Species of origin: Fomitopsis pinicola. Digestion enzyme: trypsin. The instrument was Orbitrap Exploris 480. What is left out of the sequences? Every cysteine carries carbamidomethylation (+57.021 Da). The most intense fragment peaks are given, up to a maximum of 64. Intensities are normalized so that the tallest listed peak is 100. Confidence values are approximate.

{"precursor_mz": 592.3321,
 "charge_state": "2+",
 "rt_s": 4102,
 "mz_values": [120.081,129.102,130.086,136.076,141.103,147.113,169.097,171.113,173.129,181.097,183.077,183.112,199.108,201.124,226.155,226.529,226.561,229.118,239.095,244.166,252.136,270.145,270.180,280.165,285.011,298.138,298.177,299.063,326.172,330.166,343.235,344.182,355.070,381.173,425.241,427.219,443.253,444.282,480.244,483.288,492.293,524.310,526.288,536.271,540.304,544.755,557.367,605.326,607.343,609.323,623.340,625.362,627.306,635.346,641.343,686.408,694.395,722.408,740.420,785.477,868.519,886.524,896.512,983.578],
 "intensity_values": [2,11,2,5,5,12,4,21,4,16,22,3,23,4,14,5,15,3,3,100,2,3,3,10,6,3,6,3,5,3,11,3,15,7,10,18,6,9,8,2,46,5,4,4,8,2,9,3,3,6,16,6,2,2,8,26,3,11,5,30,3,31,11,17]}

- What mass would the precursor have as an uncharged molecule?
  1182.650 Da, which is the difference m/z − 1.00728 multiplied by 2.

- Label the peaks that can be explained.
  y1 +K: 147.113
y2 +P: 244.166
y3 +V: 343.235
y4 +T: 444.282
y5 +I: 557.367
y6 +E: 686.408
y7 +V: 785.477
y8 +T: 886.524
y9 +P: 983.578
y9²⁺: 492.293
b3 +(+42.01)-SAP: 298.138
y1-H2O: 129.102
y1-NH3: 130.086
y2-H2O: 226.155
y5-H2O²⁺: 270.180
y8-H2O: 868.519
y9-H2O²⁺: 483.288
b2-H2O: 183.077
b4-H2O: 381.173
b5-H2O: 480.244
a3: 270.145
internal-AP-CO: 141.103
internal-AP: 169.097
internal-PT-CO: 171.113
internal-TV-CO: 173.129
internal-PT-H2O: 181.097
internal-TV-H2O: 183.112
internal-PT: 199.108
internal-TV: 201.124
internal-VE: 229.118
internal-PTV-H2O: 280.165
internal-PTV: 298.177
internal-EIT-H2O: 326.172
internal-TVE: 330.166
internal-EIT: 344.182
internal-PTVE: 427.219
internal-TVEI: 443.253
internal-PTVEI: 540.304

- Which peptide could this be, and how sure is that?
  (+42.01)-SAPTVEITVPK (almost certain)